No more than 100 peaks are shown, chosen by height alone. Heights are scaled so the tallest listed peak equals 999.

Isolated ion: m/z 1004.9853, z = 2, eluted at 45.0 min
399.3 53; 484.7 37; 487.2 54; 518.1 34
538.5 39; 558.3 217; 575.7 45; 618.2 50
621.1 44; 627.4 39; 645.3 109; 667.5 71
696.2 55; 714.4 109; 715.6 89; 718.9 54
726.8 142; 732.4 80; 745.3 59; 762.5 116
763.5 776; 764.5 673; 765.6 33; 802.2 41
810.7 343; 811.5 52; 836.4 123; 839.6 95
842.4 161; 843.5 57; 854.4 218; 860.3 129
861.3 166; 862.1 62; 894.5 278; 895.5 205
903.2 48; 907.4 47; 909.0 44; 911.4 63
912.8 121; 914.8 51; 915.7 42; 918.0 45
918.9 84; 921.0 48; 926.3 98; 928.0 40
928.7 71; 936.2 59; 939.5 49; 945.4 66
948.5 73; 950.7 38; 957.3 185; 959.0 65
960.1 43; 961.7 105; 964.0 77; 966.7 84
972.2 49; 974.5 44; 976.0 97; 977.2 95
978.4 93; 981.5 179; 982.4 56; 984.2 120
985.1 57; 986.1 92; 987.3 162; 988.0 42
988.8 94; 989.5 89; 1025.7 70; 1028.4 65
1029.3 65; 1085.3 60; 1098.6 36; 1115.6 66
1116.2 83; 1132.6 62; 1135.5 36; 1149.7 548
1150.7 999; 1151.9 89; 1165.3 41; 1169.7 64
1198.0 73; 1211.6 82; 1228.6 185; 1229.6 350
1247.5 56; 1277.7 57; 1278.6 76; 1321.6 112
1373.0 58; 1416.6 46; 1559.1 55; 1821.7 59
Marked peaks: b4+ at 487.2, y2+ at 538.5, b5+ at 558.3, b6-H2O+ at 627.4, b6+ at 645.3, b7-H2O+ at 714.4, b7+ at 732.4, y4+ at 763.5, y13++ at 810.7, b8-H2O+ at 842.4, b8-H2O+ isotope at 843.5, b8+ at 860.3, y5+ at 894.5, y5+ isotope at 895.5, y15++ at 918.9, b9-H2O+ at 939.5, b9+ at 957.3, y6+ at 981.5, y6+ isotope at 982.4, b10+ at 1028.4, b11+ at 1115.6, y8-NH3+ at 1132.6, y8+ at 1149.7, b12-H2O+ at 1228.6, y9+ at 1277.7
Likeliest peptide: (ac)-MESPASSQPASMPQSK(tmtpro)
Certainty: very high, 99%
Elemental formula: C77[13C]7H138N20[15N]2O30S2
Theoretical neutral mass: 2007.9566 Da
Precursor mass error: -0.3 ppm
Organism: Homo sapiens
Precursor neutral mass: 2007.956 Da
Order not fixed by the main ion series: E2-S3, P13-Q14, S15-K16

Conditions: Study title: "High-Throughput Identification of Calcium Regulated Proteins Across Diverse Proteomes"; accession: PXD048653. The biological source of the sample is Homo sapiens. Conditions of this sample: strain: HEK293T; material: cell lysate, soluble fraction after heating; treatment: thermal gradient 42-62 °C (PISA); fraction: 3. Peptides were produced with trypsin as the protease. MS/MS on Orbitrap Eclipse, fragmentation by CID. Fragments were measured at unit resolution, so match them within 0.5 m/z.